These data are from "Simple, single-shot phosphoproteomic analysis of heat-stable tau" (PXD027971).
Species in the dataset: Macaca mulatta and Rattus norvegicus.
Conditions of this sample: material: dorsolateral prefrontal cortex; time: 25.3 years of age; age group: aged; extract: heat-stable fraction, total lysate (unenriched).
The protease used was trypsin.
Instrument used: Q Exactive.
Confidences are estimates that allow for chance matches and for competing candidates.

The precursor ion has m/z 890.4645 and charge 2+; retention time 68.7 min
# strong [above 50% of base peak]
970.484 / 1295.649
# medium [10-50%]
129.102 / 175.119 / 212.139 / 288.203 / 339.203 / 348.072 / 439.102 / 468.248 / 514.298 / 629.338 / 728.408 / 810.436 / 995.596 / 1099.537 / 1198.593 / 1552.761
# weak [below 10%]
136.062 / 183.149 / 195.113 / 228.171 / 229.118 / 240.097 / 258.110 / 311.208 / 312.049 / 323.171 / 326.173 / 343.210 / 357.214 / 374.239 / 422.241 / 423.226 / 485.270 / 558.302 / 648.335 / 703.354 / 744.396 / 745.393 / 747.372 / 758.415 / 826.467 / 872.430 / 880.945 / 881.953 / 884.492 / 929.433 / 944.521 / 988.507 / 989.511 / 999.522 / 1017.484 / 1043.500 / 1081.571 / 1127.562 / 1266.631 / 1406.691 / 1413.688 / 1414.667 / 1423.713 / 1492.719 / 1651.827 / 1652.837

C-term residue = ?
Arginine (R)

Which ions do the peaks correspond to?
y(1) = 175.119 | y(2) = 288.203 | y(4) = 514.298 | y(6) = 744.396 | y(8) = 970.484 | y(9) = 1099.537 | y(10) = 1198.593 | y(11) = 1295.649 | y(11)++ = 648.335 | y(12) = 1423.713 | y(13) = 1552.761 | y(14) = 1651.827 | b(2) = 228.171 | b(3) = 357.214 | b(4) = 485.270 | b(7) = 810.436 | b(11) = 1266.631 | b(13) = 1492.719 | y(12)-NH3 = 1406.691 | y(12)-H2O++ = 703.354 | b(3)-H2O = 339.203 | b(4)-NH3 = 468.248 | precursor-NH3++ = 881.953 | int VE = 229.118 | int EQ-H2O = 240.097 | int EQ = 258.110 | int PVE = 326.173 | int PVEP = 423.226 | y(14) 13C = 1652.837

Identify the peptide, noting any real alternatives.
KVEQPVEPETEPELR (0.99)